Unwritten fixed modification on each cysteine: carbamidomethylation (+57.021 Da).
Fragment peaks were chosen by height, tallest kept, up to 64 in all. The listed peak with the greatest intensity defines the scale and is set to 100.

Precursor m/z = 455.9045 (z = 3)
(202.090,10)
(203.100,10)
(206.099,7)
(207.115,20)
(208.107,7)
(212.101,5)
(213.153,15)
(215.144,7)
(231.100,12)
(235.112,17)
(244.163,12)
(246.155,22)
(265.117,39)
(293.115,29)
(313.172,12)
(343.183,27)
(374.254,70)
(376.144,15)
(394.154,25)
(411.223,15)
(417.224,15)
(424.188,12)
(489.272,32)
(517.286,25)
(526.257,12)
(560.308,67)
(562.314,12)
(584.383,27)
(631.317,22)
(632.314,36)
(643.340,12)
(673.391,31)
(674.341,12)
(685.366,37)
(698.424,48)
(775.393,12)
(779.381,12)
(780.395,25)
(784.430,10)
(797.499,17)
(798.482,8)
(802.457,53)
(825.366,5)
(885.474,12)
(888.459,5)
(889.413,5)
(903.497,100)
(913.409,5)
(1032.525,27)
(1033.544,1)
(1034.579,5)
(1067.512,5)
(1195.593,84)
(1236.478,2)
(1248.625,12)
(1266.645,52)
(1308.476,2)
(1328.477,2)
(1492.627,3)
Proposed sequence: VAYETELADARK
Posterior probability: 0.99
Calculated mass: 1364.6936 Da
Precursor mass error: -1.4 ppm
Intensity explained: 50%
Bond coverage: 9 of 11
Measured neutral mass: 1364.692 Da
Order not shown by the fragments: A10-K12
Fragment matches:
(202.090,10) (unknown)
(203.100,10) (unknown)
(206.099,7) (unknown)
(207.115,20) (unknown)
(208.107,7) (unknown)
(212.101,5) (unknown)
(213.153,15) (unknown)
(215.144,7) (unknown)
(231.100,12) (unknown)
(235.112,17) (unknown)
(244.163,12) (unknown)
(246.155,22) (unknown)
(265.117,39) (int. YE-CO)
(293.115,29) (int. YE)
(313.172,12) (unknown)
(343.183,27) (unknown)
(374.254,70) (y3)
(376.144,15) (unknown)
(394.154,25) (unknown)
(411.223,15) (unknown)
(417.224,15) (unknown)
(424.188,12) (unknown)
(489.272,32) (y4)
(517.286,25) (unknown)
(526.257,12) (unknown)
(560.308,67) (y5)
(562.314,12) (unknown)
(584.383,27) (unknown)
(631.317,22) (unknown)
(632.314,36) (unknown)
(643.340,12) (unknown)
(673.391,31) (y6)
(674.341,12) (unknown)
(685.366,37) (unknown)
(698.424,48) (unknown)
(775.393,12) (unknown)
(779.381,12) (unknown)
(780.395,25) (unknown)
(784.430,10) (y7-H2O)
(797.499,17) (unknown)
(798.482,8) (unknown)
(802.457,53) (y7)
(825.366,5) (unknown)
(885.474,12) (y8-H2O)
(888.459,5) (unknown)
(889.413,5) (unknown)
(903.497,100) (y8)
(913.409,5) (unknown)
(1032.525,27) (y9)
(1033.544,1) (unknown)
(1034.579,5) (unknown)
(1067.512,5) (unknown)
(1195.593,84) (y10)
(1236.478,2) (unknown)
(1248.625,12) (y11-H2O)
(1266.645,52) (y11)
(1308.476,2) (unknown)
(1328.477,2) (unknown)
(1492.627,3) (unknown)

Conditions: The sample was obtained from Oncorhynchus mykiss. Conditions of this sample: material: posterior intestinal mucosa; treatment: Yersinia ruckeri biotype 2 (A7959-11) bath exposure; time: 3 days post exposure; extract: FASP tryptic digest. The protease used was trypsin. The instrument used was TripleTOF 5600.